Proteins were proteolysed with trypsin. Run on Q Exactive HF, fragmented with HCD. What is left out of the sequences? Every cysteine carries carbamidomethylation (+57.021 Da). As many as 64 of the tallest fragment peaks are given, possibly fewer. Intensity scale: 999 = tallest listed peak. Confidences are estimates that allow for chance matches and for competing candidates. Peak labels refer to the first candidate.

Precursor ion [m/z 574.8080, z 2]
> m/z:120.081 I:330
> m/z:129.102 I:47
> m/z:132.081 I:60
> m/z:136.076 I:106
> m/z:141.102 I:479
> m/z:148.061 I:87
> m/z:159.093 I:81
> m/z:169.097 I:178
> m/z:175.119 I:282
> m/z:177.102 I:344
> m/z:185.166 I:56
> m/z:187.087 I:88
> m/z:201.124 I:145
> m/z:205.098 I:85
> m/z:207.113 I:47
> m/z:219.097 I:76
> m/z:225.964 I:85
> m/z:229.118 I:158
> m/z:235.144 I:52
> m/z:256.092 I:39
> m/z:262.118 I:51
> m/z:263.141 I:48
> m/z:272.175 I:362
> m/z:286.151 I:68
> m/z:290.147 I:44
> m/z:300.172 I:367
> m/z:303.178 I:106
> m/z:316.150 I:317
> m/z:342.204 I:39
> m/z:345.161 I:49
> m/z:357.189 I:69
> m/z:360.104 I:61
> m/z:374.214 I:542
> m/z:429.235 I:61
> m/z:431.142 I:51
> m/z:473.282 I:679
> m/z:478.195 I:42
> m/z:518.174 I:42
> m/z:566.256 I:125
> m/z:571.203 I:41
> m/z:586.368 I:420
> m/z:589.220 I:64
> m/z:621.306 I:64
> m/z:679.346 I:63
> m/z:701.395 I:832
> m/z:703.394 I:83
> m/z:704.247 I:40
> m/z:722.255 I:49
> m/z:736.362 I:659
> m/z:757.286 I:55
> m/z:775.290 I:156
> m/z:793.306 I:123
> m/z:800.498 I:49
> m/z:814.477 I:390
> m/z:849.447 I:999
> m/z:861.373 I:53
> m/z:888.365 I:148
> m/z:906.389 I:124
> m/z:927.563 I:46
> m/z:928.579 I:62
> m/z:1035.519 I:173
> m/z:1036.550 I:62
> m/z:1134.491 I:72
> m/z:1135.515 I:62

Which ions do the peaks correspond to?
175.119  y1 +R
290.147  y2 +D
566.256  y4 +FE
679.346  y5 +L
736.362  y6 +G
849.447  y7 +L
1035.519  y8 +W
300.172  b2 +IW
272.175  a2
120.081  immonium F
159.093  immonium W

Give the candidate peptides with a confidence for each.
1. IWLGLFEDR | 0.99
Likely co-fragmented peptide: GFGTDEDAIIDIVAQR, charge 3, m/z 573.96; its peaks: b2 205.098, b3 262.118, y2 303.178, y3 374.214, y4 473.282, b5 478.195, y5 586.368, y6 701.395, b8 793.306, y7 814.477, b9 906.389, y8 927.563, b11 1134.491